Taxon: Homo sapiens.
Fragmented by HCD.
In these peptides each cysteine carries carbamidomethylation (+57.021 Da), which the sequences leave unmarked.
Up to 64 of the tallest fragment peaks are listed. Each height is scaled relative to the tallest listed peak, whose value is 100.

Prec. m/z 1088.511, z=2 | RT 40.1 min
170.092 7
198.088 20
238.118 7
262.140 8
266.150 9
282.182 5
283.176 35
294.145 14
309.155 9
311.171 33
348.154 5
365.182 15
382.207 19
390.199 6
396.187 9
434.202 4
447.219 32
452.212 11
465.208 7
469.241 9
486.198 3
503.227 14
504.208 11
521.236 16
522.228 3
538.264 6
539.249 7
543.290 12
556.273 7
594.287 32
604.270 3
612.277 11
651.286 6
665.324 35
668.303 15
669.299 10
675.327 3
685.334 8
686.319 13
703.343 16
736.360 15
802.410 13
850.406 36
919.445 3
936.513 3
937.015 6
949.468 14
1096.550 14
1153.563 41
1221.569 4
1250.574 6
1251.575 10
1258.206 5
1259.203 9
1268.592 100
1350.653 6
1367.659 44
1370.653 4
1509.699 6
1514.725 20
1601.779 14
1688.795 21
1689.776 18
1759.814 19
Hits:
* [Carbamyl]-M[Oxidation]NLASSFVNGFVNAAFGQDK (confidence 0.99)
PTMs: carbamylation on the N-terminus and oxidation on M1 | Formula: C95H142N26O31S | Calculated mass: 2175.0055 Da | Matched intensity: 26% | Measured neutral mass: 2175.007 Da
Annotated peaks:
170.092 7 ?
198.088 20 ?
238.118 7 ?
262.140 8 y2+
266.150 9 ?
282.182 5 ?
283.176 35 ?
294.145 14 ?
309.155 9 ?
311.171 33 ?
348.154 5 ?
365.182 15 ?
382.207 19 ?
390.199 6 y3+
396.187 9 ?
434.202 4 ?
447.219 32 y4+
452.212 11 ?
465.208 7 ?
469.241 9 ?
486.198 3 ?
503.227 14 ?
504.208 11 ?
521.236 16 ?
522.228 3 ?
538.264 6 ?
539.249 7 ?
543.290 12 ?
556.273 7 ?
594.287 32 y5+
604.270 3 ?
612.277 11 ?
651.286 6 ?
665.324 35 y6+
668.303 15 ?
669.299 10 ?
675.327 3 y13-NH3++
685.334 8 ?
686.319 13 ?
703.343 16 ?
736.360 15 y7+
802.410 13 ?
850.406 36 y8+
919.445 3 ?
936.513 3 ?
937.015 6 ?
949.468 14 y9+
1096.550 14 y10+
1153.563 41 y11+
1221.569 4 ?
1250.574 6 y12-NH3+
1251.575 10 ?
1258.206 5 ?
1259.203 9 ?
1268.592 100 ?
1350.653 6 ?
1367.659 44 ?
1370.653 4 ?
1509.699 6 ?
1514.725 20 ?
1601.779 14 ?
1688.795 21 ?
1689.776 18 ?
1759.814 19 ?